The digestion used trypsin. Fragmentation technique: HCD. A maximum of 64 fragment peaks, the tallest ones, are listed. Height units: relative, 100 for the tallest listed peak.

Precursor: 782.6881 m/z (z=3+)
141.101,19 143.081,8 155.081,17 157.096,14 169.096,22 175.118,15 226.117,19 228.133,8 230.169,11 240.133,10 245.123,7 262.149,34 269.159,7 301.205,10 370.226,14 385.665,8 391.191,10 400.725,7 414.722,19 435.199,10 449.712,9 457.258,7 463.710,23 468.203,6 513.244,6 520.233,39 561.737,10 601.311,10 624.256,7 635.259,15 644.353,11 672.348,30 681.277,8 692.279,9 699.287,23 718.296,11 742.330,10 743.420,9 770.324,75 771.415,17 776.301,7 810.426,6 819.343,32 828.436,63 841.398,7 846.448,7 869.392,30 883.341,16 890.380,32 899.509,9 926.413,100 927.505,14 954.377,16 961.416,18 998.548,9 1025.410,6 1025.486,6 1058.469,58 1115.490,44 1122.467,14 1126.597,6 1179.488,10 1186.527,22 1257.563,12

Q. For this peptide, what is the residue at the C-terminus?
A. R (arginine).

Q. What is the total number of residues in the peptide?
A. Residues: 22.

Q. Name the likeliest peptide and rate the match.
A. [TMT6plex]-AS[Phospho]SSGAVGVAAGPAATM[Oxidation]DEESR
Estimated probability: 0.95

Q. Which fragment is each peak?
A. internal PA-28 at 141.10, internal AA at 143.08, internal GP at 155.08, internal VG at 157.10, internal PA at 169.10, y1 at 175.12, internal AGP at 226.12, internal GAV at 228.13, tag ion at 230.17, internal PAA at 240.13, y2-17 at 245.12, y2 at 262.15, b1 at 301.21, b2-98 at 370.23, y3 at 391.19, b3-98 at 457.26, b2 at 468.20, y4 at 520.23, y10^2 at 561.74, b5-98 at 601.31, b4-18 at 624.26, y5 at 635.26, b6-98 at 672.35, b5-18 at 681.28, b5 at 699.29, y6-64 at 718.30, a6 at 742.33, b6 at 770.32, b7-98 at 771.42, y7-64 at 819.34, b8-98 at 828.44, a7 at 841.40, b7 at 869.39, y7 at 883.34, y8-64 at 890.38, b8 at 926.41, b9-98 at 927.51, y8 at 954.38, y9-64 at 961.42, b10-98 at 998.55, y9 at 1025.41, b9 at 1025.49, y10-64 at 1058.47, y11-64 at 1115.49, y10 at 1122.47, b12-98 at 1126.60, y11 at 1179.49, y12-64 at 1186.53, y13-64 at 1257.56